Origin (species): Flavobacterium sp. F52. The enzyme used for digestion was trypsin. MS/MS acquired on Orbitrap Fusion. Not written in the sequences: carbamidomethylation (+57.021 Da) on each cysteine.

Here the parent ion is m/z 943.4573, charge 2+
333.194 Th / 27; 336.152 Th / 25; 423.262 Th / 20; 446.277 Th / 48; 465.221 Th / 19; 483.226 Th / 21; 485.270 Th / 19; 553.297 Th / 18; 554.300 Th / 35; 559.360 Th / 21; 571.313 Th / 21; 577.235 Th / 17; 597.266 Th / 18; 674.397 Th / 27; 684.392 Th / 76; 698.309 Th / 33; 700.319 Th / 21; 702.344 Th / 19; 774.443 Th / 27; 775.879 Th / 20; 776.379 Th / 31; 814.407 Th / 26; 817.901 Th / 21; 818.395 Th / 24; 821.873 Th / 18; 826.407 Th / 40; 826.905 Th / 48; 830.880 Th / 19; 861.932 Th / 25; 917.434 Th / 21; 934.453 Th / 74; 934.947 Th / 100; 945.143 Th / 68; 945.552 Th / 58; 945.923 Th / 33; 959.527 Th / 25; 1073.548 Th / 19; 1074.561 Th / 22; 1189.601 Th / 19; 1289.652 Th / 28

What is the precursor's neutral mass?
Subtract 1.00728 from the m/z and multiply the result by 2: 1884.900 Da.

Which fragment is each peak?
[(333.194, "y(2) +WK"), (446.277, "y(3) +L"), (559.360, "y(4) +L"), (774.443, "y(6) +TN"), (959.527, "y(8) +AN"), (1074.561, "y(9) +D"), (1289.652, "y(11) +TN"), (702.344, "y(12)^2 +N"), (775.879, "y(13)^2 +F"), (826.407, "y(14)^2 +T"), (861.932, "y(15)^2 +A"), (336.152, "b(3) +YAT"), (483.226, "b(4) +F"), (597.266, "b(5) +N"), (698.309, "b(6) +T"), (817.901, "y(14)-NH3^2"), (465.221, "b(4)-H2O"), (934.453, "prec-H2O^2"), (934.947, "prec-NH3^2"), (776.379, "y(13)^2 13C"), (818.395, "y(14)-NH3^2 13C"), (826.905, "y(14)^2 13C")]

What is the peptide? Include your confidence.
YATFNTNDANTNLLWK
Match confidence: almost certain, 99%
Other possibilities: -

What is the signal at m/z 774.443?
The ion at m/z 774.443 is y(6), corresponding to the last 6 residues (TNLLWK), charge 1+.

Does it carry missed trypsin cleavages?
Missed cleavages: none.

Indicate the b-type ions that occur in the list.
b3, b4, b5 and b6.